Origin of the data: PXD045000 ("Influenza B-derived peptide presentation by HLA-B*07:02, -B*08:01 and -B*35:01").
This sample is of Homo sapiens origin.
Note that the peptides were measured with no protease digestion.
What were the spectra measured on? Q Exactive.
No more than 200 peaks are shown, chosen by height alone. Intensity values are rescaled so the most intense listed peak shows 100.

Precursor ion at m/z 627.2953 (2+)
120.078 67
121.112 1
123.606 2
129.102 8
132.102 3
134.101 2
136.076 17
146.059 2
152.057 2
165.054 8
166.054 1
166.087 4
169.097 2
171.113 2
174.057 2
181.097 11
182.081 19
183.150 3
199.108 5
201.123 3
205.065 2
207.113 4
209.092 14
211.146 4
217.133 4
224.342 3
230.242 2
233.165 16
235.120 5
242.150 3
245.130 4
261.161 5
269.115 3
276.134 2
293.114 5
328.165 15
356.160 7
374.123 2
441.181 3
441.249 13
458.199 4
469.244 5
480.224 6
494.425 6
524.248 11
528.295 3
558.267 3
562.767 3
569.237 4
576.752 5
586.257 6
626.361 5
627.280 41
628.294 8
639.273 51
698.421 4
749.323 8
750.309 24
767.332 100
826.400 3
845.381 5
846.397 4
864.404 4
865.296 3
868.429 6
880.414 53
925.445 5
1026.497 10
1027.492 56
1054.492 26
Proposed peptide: EPFLQDRGEY, 0.99
PTMs: none
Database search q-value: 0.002
Source protein: S-adenosylmethionine-dependent nucleotide dehydratase RSAD2 (RSAD2, Q8WXG1)
Position in protein: 126-135
Organism: Homo sapiens
Neutral mass: 1252.576 Da
Annotated peaks: [(182.081, "y1+ +Y"), (524.248, "y4+ +RGE"), (639.273, "y5+ +D"), (767.332, "y6+ +Q"), (880.414, "y7+ +L"), (1027.492, "y8+ +F"), (562.767, "y9++ +P"), (293.114, "y2-H2O+"), (749.323, "y6-H2O+"), (750.309, "y6-NH3+"), (209.092, "b2-H2O+"), (356.160, "b3-H2O+"), (469.244, "b4-H2O+"), (868.429, "b7-H2O+"), (925.445, "b8-H2O+"), (1054.492, "b9-H2O+"), (199.108, "a2+"), (217.133, "int. PF-CO"), (233.165, "int. FL-CO"), (242.150, "int. LQ"), (245.130, "int. PF"), (261.161, "int. FL"), (458.199, "int. DRGE"), (136.076, "immonium Y")]